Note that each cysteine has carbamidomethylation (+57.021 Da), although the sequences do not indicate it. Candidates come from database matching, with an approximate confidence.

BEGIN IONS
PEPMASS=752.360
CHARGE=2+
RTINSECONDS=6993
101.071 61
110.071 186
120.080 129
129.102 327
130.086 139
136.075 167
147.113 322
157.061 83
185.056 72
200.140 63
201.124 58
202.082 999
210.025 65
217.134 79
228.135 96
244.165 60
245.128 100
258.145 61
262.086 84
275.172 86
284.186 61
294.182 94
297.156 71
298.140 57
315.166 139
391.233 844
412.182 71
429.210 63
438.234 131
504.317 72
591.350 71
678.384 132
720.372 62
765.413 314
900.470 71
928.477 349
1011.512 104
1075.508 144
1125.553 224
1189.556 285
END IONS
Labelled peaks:
- 147.113: y1 +K
- 294.182: y2 +F
- 391.233: y3 +P
- 504.317: y4 +L
- 591.350: y5 +S
- 678.384: y6 +S
- 765.413: y7 +S
- 928.477: y8 +Y
- 1075.508: y9 +M[+15.9949]
- 1189.556: y10 +N
- 202.082: b2 +SN
- 315.166: b3 +I
- 429.210: b4 +N
- 129.102: y1-H2O
- 130.086: y1-NH3
- 1011.512: y9-CH4SO
- 1125.553: y10-CH4SO
- 185.056: b2-NH3
- 297.156: b3-H2O
- 298.140: b3-NH3
- 412.182: b4-NH3
- 200.140: internal NI-CO
- 201.124: internal SL
- 217.134: internal PF-CO
- 228.135: internal NI
- 245.128: internal PF
- 262.086: internal NM[+15.9949]
- 120.080: imm. F
- 136.075: imm. Y
Peptide call: SNINM[+15.9949]YSSSLPFK
Confidence: confident, 99%
Formula: C66H102N16O22S | Matched intensity: 86% | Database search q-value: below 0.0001 | Protein's organism: Homo sapiens | Stretches of unproven order: S1-N2

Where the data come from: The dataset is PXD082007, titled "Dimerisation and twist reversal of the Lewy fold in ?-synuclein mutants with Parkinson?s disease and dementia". The material is from Homo sapiens. The sample: material: brain; extract: sarkosyl-insoluble fraction; clinical group: Parkinson's disease; method: label-free LC-MS/MS, Q Exactive Plus. Digestion was done with trypsin. Which fragmentation method? HCD.